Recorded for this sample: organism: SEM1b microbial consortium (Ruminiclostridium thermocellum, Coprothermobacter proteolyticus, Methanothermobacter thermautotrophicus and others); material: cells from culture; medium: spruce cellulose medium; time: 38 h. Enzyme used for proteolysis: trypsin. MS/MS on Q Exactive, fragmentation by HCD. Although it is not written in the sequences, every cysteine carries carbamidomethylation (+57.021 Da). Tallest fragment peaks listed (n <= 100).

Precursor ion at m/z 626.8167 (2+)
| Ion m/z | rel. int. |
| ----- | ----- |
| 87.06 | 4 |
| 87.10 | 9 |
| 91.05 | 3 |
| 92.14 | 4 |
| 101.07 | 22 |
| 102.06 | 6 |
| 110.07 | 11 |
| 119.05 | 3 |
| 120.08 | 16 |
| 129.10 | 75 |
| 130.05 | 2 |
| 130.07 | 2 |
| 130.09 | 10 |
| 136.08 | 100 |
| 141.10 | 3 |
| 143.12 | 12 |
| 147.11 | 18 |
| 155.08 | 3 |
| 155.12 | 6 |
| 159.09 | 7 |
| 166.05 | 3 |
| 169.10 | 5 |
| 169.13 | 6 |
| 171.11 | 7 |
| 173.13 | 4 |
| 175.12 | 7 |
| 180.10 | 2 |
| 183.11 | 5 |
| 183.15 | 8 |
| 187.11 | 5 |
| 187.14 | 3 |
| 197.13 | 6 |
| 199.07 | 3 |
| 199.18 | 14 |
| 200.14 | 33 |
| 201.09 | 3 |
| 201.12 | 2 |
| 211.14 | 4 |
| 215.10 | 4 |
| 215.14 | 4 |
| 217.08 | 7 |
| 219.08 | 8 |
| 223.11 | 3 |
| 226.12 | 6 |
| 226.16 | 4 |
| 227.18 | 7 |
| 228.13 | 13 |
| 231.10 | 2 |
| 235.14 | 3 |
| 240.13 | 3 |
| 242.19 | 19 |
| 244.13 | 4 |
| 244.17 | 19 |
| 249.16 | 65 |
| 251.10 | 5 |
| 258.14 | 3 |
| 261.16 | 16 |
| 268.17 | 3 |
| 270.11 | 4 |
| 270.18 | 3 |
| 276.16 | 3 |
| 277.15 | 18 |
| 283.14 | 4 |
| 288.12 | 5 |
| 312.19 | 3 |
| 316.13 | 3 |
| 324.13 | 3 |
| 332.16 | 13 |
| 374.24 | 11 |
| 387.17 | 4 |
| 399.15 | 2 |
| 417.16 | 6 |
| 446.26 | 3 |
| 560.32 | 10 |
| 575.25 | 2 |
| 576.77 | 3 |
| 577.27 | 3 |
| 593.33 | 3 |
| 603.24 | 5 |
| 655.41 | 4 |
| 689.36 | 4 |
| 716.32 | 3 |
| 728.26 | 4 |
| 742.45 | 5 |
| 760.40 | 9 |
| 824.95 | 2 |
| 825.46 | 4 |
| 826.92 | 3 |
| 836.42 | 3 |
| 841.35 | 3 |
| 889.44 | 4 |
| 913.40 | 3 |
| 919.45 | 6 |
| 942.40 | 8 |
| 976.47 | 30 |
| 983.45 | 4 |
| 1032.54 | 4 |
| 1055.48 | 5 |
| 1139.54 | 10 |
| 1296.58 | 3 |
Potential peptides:
  IYSEAEWLNK [secure, 99%]
Modifications: none; Backbone bonds with an ion: 9 of 9; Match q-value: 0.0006; From protein: GTPase Der (der, A0A1H2YV86); Species: Tepidimicrobium xylanilyticum; Measured neutral mass: 1251.619 Da; Residues whose order the peaks leave open: none
Peak identities: 87.06 imm N; 102.06 imm E; 129.10 y1-H2O+; 130.09 y1-NH3+; 136.08 imm Y; 147.11 y1+; 159.09 imm W; 244.13 y2-NH3+; 249.16 a2+; 261.16 y2+; 270.11 int SEA-H2O; 277.15 b2+; 288.12 int SEA; 374.24 y3+; 387.17 int AEW; 417.16 int SEAE; 560.32 y4+; 689.36 y5+; 760.40 y6+; 889.44 y7+; 976.47 y8+; 1139.54 y9+